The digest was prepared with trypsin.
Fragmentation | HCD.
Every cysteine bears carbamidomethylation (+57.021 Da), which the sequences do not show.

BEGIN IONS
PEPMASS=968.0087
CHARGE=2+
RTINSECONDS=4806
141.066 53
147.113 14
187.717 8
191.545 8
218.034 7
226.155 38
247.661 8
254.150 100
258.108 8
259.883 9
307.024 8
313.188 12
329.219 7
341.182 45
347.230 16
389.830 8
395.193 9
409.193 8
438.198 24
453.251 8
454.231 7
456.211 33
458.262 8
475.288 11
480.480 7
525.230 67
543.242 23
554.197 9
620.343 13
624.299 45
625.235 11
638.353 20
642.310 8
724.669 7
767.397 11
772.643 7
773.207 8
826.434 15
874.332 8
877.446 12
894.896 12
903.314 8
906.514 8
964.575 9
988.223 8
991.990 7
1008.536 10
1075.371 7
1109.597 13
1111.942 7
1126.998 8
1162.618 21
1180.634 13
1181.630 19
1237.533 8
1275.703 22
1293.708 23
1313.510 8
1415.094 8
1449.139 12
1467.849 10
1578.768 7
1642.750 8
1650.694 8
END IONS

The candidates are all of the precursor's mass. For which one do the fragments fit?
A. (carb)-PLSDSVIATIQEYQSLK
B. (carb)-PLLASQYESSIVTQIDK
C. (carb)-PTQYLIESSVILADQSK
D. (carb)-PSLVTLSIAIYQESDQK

Best fit: A
Ion types: b and y; matched: 16 for A, 3 for B, 2 for C and 3 for D.

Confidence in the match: 99%
Fragment matches: {"y1": 147.113, "y3": 347.230, "y4": 475.288, "y5": 638.353, "y6": 767.397, "y8": 1008.536, "y9": 1109.597, "y10": 1180.634, "y11": 1293.708, "b1": 141.066, "b2": 254.150, "b3": 341.182, "b4": 456.211, "b5": 543.242, "b6": 642.310, "b8": 826.434, "y3-H2O": 329.219, "y4-NH3": 458.262, "y5-H2O": 620.343, "y7-H2O": 877.446, "y10-H2O": 1162.618, "y11-H2O": 1275.703, "b4-H2O": 438.198, "b5-H2O": 525.230, "b6-H2O": 624.299, "a2": 226.155, "a3": 313.188, "int. QE": 258.108}